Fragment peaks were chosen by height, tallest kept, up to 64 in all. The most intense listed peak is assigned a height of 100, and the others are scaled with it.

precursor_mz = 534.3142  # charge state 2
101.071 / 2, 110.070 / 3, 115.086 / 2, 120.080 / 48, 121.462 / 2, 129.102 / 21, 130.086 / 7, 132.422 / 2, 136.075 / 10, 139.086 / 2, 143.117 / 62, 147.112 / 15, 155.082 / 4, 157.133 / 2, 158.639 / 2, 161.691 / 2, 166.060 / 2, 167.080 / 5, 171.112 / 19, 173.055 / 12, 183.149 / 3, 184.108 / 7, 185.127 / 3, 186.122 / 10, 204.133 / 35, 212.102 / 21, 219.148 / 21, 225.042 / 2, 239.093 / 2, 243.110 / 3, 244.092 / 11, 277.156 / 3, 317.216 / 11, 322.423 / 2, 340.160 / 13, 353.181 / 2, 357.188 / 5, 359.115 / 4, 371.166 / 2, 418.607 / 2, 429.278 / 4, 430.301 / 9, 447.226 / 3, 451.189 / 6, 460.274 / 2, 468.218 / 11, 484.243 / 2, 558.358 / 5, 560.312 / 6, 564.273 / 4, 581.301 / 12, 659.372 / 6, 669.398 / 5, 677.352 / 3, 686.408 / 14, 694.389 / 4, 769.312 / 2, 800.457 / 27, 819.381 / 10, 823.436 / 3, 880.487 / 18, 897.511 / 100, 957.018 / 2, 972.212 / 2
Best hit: AVPNQQLLGK (99%)
Precursor mass error: +0.3 ppm
Share of listed intensity explained: 64%
Protein match: Multiprotein-bridging factor 1 (DASC09_013600, A0AAV5QHS5)
Measured neutral mass: 1066.614 Da
Residues whose order the peaks leave open: A1-V2, N4-Q5
Ion assignments: y1 (147.112), y2 (204.133), y3 (317.216), y4 (430.301), y5 (558.358), y7 (800.457), y8 (897.511), b2 (171.112), y1-H2O (129.102), y1-NH3 (130.086), y2-H2O (186.122), y8-NH3 (880.487), a2 (143.117), internal-PN-CO (184.108), internal-PN (212.102), internal-NQ (243.110), internal-PNQ (340.160), internal-NQQ (371.166), internal-PNQQ (468.218), internal-PNQQL (581.301), internal-PNQQLL (694.389), Q immonium (101.071)

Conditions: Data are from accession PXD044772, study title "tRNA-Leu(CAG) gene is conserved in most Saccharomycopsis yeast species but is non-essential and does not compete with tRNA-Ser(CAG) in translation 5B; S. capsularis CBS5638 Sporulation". The origin of the sample is Saccharomycopsis capsularis. The sample: strain: CBS5638; material: cells; treatment: sporulation; time: 24 days; medium: YM agar. The digestion used trypsin. The peptides were measured on Q Exactive. Note that fragments of known charge are reported as if singly charged.